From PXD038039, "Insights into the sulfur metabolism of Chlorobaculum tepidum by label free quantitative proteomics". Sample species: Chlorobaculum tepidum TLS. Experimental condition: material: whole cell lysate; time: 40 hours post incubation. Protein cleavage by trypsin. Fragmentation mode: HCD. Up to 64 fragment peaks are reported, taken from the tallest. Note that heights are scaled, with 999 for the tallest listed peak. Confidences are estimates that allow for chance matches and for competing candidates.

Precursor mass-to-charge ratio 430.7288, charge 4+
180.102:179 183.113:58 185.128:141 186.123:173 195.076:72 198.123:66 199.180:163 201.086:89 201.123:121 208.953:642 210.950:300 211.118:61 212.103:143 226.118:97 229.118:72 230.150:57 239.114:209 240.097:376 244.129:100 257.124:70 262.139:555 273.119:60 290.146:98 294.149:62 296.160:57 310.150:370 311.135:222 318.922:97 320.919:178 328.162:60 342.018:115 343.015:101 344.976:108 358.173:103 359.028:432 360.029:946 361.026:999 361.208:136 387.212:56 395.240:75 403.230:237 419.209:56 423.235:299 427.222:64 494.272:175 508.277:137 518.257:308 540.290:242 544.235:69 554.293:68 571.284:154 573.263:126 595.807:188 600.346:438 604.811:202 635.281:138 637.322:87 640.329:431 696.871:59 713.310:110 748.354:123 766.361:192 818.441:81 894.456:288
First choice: QQALAEGKKEEFVDK
Reliability: very strong
Modifications: none; Chemical formula: C75H122N20O26; Calculated mass: 1718.8839 Da; Protein match: Elongation factor Ts (tsf, Q8KBK7); Protein positions: 219-233; Protein's organism: Chlorobaculum tepidum; Observed mass: 1718.886 Da; Order taken from the database: G7-K8, D14-K15
Fragment annotation: y2 (262.139), y3 (361.208), y4 (508.277), y5 (637.322), y6 (766.361), y7 (894.456), y9²⁺ (540.290), y10²⁺ (604.811), y11²⁺ (640.329), y11³⁺ (427.222), y12²⁺ (696.871), b2 (257.124), b3 (328.162), y2-H2O (244.129), y6-H2O (748.354), y10-H2O²⁺ (595.807), b2-H2O (239.114), b2-NH3 (240.097), b3-H2O (310.150), b3-NH3 (311.135), b4-H2O (423.235), b5-H2O (494.272)